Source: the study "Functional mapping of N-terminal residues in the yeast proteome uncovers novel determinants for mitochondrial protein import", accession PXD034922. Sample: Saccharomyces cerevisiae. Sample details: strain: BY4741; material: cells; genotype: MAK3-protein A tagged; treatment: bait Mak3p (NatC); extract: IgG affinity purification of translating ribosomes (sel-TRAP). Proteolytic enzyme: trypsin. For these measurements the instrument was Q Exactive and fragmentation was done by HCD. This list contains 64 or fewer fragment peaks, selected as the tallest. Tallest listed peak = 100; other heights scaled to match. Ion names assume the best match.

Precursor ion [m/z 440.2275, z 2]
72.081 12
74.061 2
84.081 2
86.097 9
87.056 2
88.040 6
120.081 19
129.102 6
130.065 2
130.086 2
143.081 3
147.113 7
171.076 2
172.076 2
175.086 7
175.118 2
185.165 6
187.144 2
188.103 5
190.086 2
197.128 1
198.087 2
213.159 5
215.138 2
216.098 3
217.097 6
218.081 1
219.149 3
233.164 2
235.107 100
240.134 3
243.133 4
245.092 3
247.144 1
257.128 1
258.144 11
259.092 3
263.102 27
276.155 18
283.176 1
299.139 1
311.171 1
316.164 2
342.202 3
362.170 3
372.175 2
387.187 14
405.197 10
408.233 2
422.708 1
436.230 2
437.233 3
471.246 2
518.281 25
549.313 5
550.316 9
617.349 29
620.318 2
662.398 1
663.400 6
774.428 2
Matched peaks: 147.11 [y1], 276.16 [y2], 405.20 [y3], 518.28 [y4], 617.35 [y5], 263.10 [b2], 362.17 [b3], 129.10 [y1-H2O], 130.09 [y1-NH3], 258.14 [y2-H2O], 387.19 [y3-H2O], 245.09 [b2-H2O], 88.04 [a1], 235.11 [a2], 185.17 [int. VI-CO], 213.16 [int. VI], 215.14 [int. IE-CO], 219.15 [int. FV-CO], 243.13 [int. IE], 247.14 [int. FV], 259.09 [int. EE], 342.20 [int. VIE], 372.18 [int. IEE], 471.25 [int. VIEE], 72.08 [V immonium], 84.08 [K-NH3 immonium], 86.10 [L/I immonium], 120.08 [F immonium]
Top candidate: DFVIEEK (99%)
Modified residues: none | Precursor mass error: +2.2 ppm | Share of listed intensity explained: 79% | Backbone bonds with an ion: 5 of 6 | Protein's organism: Saccharomyces cerevisiae